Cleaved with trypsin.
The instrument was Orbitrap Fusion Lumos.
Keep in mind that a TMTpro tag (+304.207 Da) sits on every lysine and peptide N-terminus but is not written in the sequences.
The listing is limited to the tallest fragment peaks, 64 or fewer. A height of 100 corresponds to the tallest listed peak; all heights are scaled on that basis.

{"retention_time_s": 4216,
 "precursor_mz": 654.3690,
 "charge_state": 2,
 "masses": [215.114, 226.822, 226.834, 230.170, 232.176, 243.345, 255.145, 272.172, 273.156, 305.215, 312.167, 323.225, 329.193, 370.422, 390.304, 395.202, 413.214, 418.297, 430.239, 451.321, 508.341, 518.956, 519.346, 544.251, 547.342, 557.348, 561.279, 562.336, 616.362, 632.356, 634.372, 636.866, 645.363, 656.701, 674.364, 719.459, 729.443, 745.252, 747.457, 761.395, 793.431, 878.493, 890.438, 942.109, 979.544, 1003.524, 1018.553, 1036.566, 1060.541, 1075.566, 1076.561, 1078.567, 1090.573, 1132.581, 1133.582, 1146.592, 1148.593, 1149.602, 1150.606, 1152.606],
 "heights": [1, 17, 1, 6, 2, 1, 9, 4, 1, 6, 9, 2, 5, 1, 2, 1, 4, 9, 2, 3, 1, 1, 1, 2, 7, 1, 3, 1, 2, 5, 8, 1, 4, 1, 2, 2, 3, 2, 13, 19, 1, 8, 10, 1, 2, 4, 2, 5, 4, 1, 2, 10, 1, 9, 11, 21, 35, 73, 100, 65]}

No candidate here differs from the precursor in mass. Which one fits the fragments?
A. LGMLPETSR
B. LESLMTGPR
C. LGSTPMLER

Answer B: LESLMTGPR. Matched b and y ions per candidate: 2 for A, 14 for B and 2 for C.

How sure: 0.99
Fragment matches:
ion	m/z
y7	761.395
b4	747.457
y8	890.438
y3-NH3	312.167
b1	418.297
y2-NH3	255.145
b3	634.372
b5	878.493
b2	547.342
intact tag	305.215
y3	329.193
b7	1036.566
y4-NH3	413.214
precursor-H2O^2	645.363
y2	272.172
b4-H2O	729.443
y5	561.279
b7-H2O	1018.553
y6	674.364
y4	430.239
y5-NH3	544.251
a1	390.304
b6	979.544
a4	719.459
b3-H2O	616.362
a2	519.346